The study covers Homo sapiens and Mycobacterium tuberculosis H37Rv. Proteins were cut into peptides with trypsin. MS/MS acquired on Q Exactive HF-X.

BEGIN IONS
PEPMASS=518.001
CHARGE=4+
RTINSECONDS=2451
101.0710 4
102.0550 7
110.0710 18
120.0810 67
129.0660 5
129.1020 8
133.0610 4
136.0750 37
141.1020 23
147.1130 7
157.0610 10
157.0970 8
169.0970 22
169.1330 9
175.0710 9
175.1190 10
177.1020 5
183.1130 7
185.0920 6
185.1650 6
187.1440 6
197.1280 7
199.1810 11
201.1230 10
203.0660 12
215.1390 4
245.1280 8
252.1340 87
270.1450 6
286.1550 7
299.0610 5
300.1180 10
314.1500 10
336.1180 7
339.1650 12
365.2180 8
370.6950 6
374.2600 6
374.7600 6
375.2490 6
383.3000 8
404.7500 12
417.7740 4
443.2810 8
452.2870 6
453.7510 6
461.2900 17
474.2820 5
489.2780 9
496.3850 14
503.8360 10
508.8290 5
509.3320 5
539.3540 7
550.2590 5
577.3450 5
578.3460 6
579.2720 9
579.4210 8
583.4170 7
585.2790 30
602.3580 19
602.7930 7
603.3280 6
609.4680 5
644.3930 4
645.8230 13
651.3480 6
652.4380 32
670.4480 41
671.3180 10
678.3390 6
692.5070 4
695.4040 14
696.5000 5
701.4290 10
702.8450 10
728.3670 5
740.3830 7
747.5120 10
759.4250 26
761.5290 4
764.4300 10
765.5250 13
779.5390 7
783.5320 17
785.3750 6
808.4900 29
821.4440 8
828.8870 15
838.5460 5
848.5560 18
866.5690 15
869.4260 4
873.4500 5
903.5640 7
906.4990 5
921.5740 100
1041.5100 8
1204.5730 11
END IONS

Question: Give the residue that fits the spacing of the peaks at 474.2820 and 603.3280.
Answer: Observed 129.0460, residue mass 129.0426, matched to glutamate (E).

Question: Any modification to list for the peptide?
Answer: No modification to report.

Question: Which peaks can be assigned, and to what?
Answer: immonium E at 102.0550, immonium H at 110.0710, immonium Y at 136.0750, a(2) at 175.0710, y(1) at 175.1190, b(2) at 203.0660, y(5)++ at 370.6950, y(3) at 474.2820, y(14)+++ at 585.2790, y(9)++ at 602.7930, y(4) at 603.3280, y(10)++ at 671.3180, y(5) at 740.3830, y(12)++ at 785.3750, y(13)++ at 828.8870, y(6) at 869.4260, y(8) at 1041.5100, y(9) at 1204.5730

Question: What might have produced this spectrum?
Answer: SDIPSDLHYTAEHEWIR (firm, 99%)

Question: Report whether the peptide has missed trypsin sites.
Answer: None.

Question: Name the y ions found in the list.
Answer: y1, y3, y4, y5, y6, y8, y9, y10, y12, y13 and y14.